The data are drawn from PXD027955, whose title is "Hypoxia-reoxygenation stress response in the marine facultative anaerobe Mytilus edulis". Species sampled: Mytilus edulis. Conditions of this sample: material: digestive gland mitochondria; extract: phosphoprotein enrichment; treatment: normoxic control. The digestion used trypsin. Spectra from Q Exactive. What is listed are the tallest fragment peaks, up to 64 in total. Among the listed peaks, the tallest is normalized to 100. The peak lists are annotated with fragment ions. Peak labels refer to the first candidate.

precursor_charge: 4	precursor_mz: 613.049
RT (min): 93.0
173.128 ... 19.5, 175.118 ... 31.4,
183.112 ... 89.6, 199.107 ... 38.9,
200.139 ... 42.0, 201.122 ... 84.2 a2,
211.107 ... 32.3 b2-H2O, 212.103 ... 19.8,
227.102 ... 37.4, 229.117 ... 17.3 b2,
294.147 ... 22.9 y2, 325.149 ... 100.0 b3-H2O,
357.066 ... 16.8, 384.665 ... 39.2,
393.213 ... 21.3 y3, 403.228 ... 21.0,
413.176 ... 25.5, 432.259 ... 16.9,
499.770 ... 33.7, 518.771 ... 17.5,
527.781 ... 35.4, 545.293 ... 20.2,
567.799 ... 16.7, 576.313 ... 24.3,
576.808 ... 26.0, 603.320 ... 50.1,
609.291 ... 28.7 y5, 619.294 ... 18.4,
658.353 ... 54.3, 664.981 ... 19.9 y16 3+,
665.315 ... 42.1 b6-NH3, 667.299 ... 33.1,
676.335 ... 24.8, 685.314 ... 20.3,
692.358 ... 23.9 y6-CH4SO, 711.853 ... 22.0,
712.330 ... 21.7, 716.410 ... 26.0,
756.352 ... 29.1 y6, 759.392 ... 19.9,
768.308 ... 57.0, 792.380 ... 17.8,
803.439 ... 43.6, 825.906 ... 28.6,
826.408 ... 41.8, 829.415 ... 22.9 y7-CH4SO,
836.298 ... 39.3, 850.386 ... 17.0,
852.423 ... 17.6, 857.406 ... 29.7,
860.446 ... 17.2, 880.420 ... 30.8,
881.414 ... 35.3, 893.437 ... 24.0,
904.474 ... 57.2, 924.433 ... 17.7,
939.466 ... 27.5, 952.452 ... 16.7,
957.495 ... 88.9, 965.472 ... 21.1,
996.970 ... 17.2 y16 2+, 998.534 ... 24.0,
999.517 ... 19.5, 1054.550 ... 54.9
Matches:
1) EVNLPENENKLFQHFSEVM[Oxidation]K picked at isotope +1 (very low)
2) EVNLPENEN[Deamidated]KLFQHFSEVM[Oxidation]K (very low)
3) EVNLPEN[Deamidated]ENKLFQHFSEVM[Oxidation]K (very low)
Precursor neutral mass: 2448.167 Da (M+1 peak)